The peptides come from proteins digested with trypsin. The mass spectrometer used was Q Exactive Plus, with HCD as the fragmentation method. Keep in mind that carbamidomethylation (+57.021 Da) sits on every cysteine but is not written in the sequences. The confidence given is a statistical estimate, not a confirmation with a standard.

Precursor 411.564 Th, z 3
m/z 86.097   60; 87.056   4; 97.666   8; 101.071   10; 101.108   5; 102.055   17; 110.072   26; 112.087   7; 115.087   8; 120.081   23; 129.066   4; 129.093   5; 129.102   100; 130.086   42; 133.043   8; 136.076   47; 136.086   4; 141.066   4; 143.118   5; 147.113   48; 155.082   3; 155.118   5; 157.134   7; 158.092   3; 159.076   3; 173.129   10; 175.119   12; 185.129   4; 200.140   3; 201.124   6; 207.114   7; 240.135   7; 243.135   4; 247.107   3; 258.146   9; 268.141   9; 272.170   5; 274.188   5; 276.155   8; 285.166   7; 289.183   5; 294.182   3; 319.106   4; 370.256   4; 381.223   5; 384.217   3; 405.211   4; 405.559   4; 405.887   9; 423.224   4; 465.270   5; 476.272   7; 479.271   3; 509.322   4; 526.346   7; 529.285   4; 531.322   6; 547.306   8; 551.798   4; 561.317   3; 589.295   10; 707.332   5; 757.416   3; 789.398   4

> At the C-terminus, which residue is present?
Lysine (K)

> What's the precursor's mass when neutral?
It is 1231.670 Da, since (m/z − 1.00728) × 3 gives that value.

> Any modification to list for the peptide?
Yes. To report: deamidation on Q9.

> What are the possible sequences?
QRLKCASLQ(deam)K
Confidence in the match: confident

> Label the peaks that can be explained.
immonium L/I at 86.097; a1 at 101.071; immonium K at 101.108; immonium R-17 at 112.087; y1-18 at 129.102; y1-17 at 130.086; immonium C(cam) at 133.043; y1 at 147.113; y2-18 at 258.146; b2-17 at 268.141; y2 at 276.155; b2 at 285.166; int. CAS at 319.106; a3 at 370.256; b3-17 at 381.223; precursor-18^3+ at 405.559; precursor-17^3+ at 405.887; y4 at 476.272; b8^2+ at 479.271; b4-17 at 509.322; b4 at 526.346; y5 at 547.306; y6 at 707.332; b6 at 757.416

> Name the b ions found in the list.
b2, b4, b6 and b8.